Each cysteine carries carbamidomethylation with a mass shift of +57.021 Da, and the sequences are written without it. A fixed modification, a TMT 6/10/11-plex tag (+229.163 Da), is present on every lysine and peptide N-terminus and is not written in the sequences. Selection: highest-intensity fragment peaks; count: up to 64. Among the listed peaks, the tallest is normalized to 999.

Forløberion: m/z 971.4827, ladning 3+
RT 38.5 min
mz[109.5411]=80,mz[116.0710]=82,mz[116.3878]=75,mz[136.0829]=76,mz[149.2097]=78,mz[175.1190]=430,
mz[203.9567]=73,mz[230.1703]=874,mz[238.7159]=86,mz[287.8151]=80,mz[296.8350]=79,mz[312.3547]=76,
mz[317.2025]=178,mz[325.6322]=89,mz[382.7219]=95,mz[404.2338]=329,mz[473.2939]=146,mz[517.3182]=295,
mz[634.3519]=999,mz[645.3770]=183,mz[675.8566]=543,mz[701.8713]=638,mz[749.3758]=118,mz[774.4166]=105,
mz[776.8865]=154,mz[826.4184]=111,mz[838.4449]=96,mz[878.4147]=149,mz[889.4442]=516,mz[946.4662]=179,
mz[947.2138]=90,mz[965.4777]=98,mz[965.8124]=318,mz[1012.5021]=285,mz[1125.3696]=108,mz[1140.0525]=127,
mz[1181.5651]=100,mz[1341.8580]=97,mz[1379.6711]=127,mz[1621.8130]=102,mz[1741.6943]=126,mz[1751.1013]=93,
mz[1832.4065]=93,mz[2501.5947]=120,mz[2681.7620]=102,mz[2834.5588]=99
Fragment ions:
634.3519: y6+
230.1703: intact tag
675.8566: y10++
889.4442: b6+
175.1190: y1+
404.2338: b2+
965.8124: precursor-NH3+++
517.3182: b3+
1012.5021: y17++
645.3770: b4+
946.4662: b7+
317.2025: b1+
776.8865: y12++
878.4147: y8+
473.2939: int. DK
1140.0525: b17++
749.3758: y7+
826.4184: y13++
774.4166: b5+
965.4777: precursor-H2O+++
First choice: SSIQEDGVSEVSDKDEDSLASTR, probability 0.99
PTMs: only the fixed ones
Molecular formula: C113[13C]8H200N30[15N]2O50
Monoisotopic mass: 2911.4300 Da
Bonds covered: 14 of 22
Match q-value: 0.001
Taxon: Mus musculus

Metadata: Sample source (organism): Mus musculus. Conditions of this sample: strain: C57BL/6 background; material: tibialis anterior muscle; health: mixed: healthy and Duchenne muscular dystrophy models; multiplexed genotypes: wild type, mdx, mdx52 (3 mice each); fraction: IEF fraction 09. The digestion used trypsin. For these measurements the instrument was Q Exactive and fragmentation was done by HCD.